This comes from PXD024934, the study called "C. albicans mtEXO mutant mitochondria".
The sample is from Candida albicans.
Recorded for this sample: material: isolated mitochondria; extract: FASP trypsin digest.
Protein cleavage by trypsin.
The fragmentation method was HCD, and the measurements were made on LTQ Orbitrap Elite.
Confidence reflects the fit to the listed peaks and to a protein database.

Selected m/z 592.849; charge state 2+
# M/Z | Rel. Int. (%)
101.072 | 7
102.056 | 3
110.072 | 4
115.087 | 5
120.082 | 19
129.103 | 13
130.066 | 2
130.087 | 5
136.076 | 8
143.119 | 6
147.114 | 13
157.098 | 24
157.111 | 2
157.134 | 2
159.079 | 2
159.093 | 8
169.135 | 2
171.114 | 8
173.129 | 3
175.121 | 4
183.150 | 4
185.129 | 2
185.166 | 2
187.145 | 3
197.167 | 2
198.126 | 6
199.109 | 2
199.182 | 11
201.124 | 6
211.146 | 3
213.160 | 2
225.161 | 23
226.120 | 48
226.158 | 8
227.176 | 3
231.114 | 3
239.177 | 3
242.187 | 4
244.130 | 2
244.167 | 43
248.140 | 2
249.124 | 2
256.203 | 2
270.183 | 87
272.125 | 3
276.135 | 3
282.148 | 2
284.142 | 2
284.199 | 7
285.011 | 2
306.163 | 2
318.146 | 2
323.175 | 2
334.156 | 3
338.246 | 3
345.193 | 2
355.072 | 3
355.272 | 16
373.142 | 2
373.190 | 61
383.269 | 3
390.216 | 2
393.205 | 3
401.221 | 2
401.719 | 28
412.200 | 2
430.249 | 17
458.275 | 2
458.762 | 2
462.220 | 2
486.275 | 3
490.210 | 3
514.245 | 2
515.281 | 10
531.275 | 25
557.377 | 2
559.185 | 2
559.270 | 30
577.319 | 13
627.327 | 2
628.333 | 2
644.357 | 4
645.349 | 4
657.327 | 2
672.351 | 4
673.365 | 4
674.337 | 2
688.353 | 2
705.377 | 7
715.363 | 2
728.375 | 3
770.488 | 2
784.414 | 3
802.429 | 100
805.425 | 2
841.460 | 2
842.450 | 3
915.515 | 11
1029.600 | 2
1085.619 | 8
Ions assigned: 147.114: y1 +K, 244.167: y2 +P, 430.249: y3 +W, 577.319: y4 +F, 705.377: y5 +Q, 802.429: y6 +P, 401.719: y6++, 915.515: y7 +L, 1085.619: y9 +GL, 157.098: b2 +VG, 270.183: b3 +L, 383.269: b4 +L, 130.087: y1-NH3, 226.158: y2-H2O, 688.353: y5-NH3, 393.205: y6-NH3++, 129.103: a2, 242.187: a3, 355.272: a4, 143.119: internal GL-CO, 171.114: internal GL, 183.150: internal LP-CO, 198.126: internal PQ-CO, 199.182: internal LL-CO, 211.146: internal LP, 226.120: internal PQ, 227.176: internal LL, 248.140: internal QF-CO, 276.135: internal QF, 284.142: internal WP, 284.199: internal GLL, 306.163: internal FW-CO, 334.156: internal FW, 373.190: internal PQF, 462.220: internal QFW, 486.275: internal LPQF, 559.270: internal PQFW, 101.072: imm Q, 120.082: imm F, 159.093: imm W
Leading candidate: VGLLPQFWPK, 0.99
Modified residues: none; Formula: C60H89N13O12; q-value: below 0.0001; Organism: Candida albicans